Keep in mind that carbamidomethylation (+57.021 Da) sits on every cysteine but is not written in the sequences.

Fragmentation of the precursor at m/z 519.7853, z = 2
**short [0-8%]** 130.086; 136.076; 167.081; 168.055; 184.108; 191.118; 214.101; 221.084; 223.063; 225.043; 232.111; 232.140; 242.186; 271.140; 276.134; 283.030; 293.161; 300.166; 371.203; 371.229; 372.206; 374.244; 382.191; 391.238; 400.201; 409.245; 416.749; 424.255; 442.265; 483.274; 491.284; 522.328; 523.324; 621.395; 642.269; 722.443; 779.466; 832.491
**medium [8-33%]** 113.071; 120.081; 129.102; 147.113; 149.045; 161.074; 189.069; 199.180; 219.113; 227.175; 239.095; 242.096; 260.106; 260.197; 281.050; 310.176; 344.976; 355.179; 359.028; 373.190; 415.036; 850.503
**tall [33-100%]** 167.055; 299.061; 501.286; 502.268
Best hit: GMAGTVLVYK (0.99)
Modified residues: none
Chemical formula: C47H79N11O13S
Precursor error: -1.8 ppm
Bonds covered: 8 of 9
Protein: Dihydroxyacetone kinase (A0A0F7SRQ6)
Location: 153-162
Precursor neutral mass: 1037.556 Da
Residues the ladder does not order: G1-M2
Explained peaks: y1 at 147.113 | y2 at 310.176 | y3 at 409.245 | y4 at 522.328 | y5 at 621.395 | y6 at 722.443 | y7 at 779.466 | y8 at 850.503 | b2 at 189.069 | b3 at 260.106 | y1-18 at 129.102 | y1-17 at 130.086 | y8-18 at 832.491 | y8-18^2 at 416.749 | b3-18 at 242.096 | a2 at 161.074 | a3 at 232.111 | int(GTVL) at 371.229 | imm Y at 136.076

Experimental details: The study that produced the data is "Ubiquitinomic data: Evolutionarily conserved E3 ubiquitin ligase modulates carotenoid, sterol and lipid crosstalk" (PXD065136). The sample derives from Phaffia rhodozyma. Conditions of this sample: strain: CBS 6938; material: cells; time: 12 h culture; extract: K-ε-GG ubiquitin remnant peptide enrichment. Proteolytic enzyme: trypsin. Recorded with HCD fragmentation (instrument: Q Exactive HF-X).